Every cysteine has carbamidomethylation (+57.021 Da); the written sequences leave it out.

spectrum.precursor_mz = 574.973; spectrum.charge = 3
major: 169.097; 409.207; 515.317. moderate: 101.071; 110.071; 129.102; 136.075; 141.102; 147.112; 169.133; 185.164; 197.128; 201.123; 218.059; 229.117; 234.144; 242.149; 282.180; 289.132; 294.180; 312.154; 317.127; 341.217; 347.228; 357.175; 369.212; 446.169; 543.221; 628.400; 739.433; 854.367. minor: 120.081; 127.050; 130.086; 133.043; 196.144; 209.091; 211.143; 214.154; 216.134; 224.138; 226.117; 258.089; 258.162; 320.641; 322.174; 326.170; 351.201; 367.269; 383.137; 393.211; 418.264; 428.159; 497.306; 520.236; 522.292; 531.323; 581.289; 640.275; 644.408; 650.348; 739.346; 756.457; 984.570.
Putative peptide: CGVEPPVDIQLPALSK [99%]
Modified residues: only the fixed ones; Formula: C76H127N19O24S; Share of listed intensity explained: 84%; Bond coverage: 14 of 15; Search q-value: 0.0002; Protein: Alpha-1B-glycoprotein (A1bg, Q9EPH1); Location: 98-113; Taxon: Rattus norvegicus; Observed mass: 1721.897 Da
Peak identities: internal-PPVD (409.207), y5 (515.317), internal-PA (169.097), b3 (317.127), b5 (543.221), b4 (446.169), y2 (234.144), y4-NH3(2+) (201.123), internal-LPA (282.180), internal-PVD (312.154), y6 (628.400), b2 (218.059), y1-H2O (129.102), imm. Q (101.071), y3 (347.228), internal-PA-CO (141.102), y1 (147.112), internal-IQ (242.149), internal-DIQ (357.175), internal-PALS (369.212), internal-VE (229.117), y7-NH3 (739.433), b8 (854.367), a3 (289.132), internal-PV-CO (169.133), internal-PV (197.128), internal-PPV (294.180), y7 (756.457), b4-H2O (428.159), y4 (418.264), internal-IQ-CO (214.154), y1-NH3 (130.086), y5(2+) (258.162), y2-H2O (216.134), b6 (640.275), internal-LP (211.143), b7 (739.346), y9 (984.570), y5-H2O (497.306), a1 (133.043), internal-PPVDIQ (650.348), internal-VEP (326.170), internal-PPVDI (522.292)

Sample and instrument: The specimen is from Rattus norvegicus. Sample conditions: method: nanoLC-MS/MS, data-dependent acquisition, label-free. The proteins were cleaved with trypsin.